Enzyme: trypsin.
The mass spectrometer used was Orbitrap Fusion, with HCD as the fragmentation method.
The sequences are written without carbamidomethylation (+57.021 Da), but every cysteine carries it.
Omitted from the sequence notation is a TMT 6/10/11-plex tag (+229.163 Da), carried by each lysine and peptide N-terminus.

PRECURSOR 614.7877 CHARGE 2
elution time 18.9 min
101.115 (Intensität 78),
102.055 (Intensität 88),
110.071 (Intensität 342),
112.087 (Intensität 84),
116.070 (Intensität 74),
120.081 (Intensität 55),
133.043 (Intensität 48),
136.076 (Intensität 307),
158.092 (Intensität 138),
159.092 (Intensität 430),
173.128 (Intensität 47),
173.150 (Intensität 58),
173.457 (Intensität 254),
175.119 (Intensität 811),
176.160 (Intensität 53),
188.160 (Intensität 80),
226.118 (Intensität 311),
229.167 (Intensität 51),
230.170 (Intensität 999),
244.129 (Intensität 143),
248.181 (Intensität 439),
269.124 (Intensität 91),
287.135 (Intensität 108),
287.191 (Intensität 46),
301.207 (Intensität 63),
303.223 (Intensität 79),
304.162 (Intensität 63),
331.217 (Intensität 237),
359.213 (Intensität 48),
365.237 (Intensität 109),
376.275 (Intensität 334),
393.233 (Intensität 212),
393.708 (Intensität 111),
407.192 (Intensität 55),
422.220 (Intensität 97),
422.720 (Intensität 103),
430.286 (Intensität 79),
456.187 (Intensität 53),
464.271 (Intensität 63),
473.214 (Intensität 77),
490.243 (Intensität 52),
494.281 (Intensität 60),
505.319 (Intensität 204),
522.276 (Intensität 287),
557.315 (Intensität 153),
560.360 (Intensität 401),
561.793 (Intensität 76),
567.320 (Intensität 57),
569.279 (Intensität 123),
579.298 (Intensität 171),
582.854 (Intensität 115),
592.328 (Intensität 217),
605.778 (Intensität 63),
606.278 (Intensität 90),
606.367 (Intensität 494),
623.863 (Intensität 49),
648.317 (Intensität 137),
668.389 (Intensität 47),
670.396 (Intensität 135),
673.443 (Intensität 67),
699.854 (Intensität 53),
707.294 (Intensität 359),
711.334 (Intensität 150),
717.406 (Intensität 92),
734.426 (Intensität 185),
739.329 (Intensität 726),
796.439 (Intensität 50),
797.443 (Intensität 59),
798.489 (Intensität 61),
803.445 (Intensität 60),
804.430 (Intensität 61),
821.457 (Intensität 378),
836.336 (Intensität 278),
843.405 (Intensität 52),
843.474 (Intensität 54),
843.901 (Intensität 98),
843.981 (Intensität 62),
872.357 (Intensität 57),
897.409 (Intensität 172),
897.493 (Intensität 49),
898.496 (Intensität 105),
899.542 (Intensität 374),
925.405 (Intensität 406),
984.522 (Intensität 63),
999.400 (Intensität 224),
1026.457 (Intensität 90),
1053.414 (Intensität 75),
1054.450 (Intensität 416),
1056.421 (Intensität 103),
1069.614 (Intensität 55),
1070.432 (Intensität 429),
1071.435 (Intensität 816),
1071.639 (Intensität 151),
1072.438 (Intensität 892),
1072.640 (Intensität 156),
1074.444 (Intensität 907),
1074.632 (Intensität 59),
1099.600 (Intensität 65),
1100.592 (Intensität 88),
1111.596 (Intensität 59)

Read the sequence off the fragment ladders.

The precursor ion (m/z 614.7877, charge 2+) has a neutral mass of 1227.561 Da.

y ladder, starting at 19.018 for water plus a proton, read from the C-terminus:
y1 175.119: +156.101 = R
y2 304.162: +129.043 = E
y3 490.243: +186.081 = W
y5 707.294: +217.051 = a gap (could be C(+57.02) + G, in either order)
y6 836.336: +129.042 = E
From the last y ion up to MH+: 392.23 = Y with the terminal +229.16

The b ions, taken from the N-terminus, build up from a proton (1.007):
b1 393.233: +392.226 = Y with the terminal +229.16
b2 522.276: +129.043 = E
b3 579.298: +57.022 = G
b4 739.329: +160.031 = C(+57.02)
b5 925.405: +186.076 = W
b6 1054.450: +129.045 = E
From the last b ion to the whole peptide (MH+ - H2O): 156.11 = R

Result: YEGCWER, 1227.555 Da (calculated).

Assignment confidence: very strong
Assignments: intact tag = 230.170, y1 = 175.119, b4 = 739.329, imm W = 159.092, b6 = 1054.450, b5 = 925.405, y5 = 707.294, imm Y = 136.076, b2 = 522.276, y6 = 836.336, b1 = 393.233, a5 = 897.409, b3 = 579.298, a4 = 711.334, y1-NH3 = 158.092, a1 = 365.237, y2-NH3 = 287.135, precursor-NH3 2+ = 606.278, a6 = 1026.457, imm E = 102.055, imm R-NH3 = 112.087, y3-NH3 = 473.214, precursor-H2O 2+ = 605.778, y2 = 304.162, a2 = 494.281, y3 = 490.243, imm C(cam) = 133.043